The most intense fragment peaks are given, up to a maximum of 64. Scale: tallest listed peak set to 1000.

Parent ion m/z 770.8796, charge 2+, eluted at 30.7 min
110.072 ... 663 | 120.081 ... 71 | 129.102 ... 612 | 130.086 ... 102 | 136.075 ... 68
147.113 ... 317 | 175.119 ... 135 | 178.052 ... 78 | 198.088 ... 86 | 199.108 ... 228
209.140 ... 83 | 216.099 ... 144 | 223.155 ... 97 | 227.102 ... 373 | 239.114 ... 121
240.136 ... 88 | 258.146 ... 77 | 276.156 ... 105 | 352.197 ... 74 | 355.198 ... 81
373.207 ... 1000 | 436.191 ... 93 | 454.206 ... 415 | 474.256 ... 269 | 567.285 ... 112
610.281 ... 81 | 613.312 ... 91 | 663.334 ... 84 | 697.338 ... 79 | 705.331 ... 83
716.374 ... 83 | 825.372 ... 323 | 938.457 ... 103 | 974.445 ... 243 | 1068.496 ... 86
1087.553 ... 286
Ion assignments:
* 147.11 = y1
* 276.16 = y2
* 373.21 = y3
* 474.26 = y4
* 716.37 = y6
* 1087.55 = y9
* 663.33 = y11++
* 216.10 = b2
* 454.21 = b4
* 567.29 = b5
* 825.37 = b7
* 938.46 = b8
* 129.10 = y1-H2O
* 130.09 = y1-NH3
* 258.15 = y2-H2O
* 355.20 = y3-H2O
* 198.09 = b2-H2O
* 436.19 = b4-H2O
* 199.11 = int(TP)
* 227.10 = int(PE)
* 239.11 = int(TH)
* 352.20 = int(THI)
* 110.07 = immonium H
Candidate peptides:
  NTTHIEEIETPEK (very strong, 99%)
PTMs: none
Formula: C65H105N17O26
Error: +1.9 ppm
Share of listed intensity explained: 82%
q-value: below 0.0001
Organism: Dreissena polymorpha
Order not fixed by the main ion series: N1-T2, T3-H4

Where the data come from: Biological source: Dreissena polymorpha. Digestion: trypsin. Instrument used: Q Exactive HF.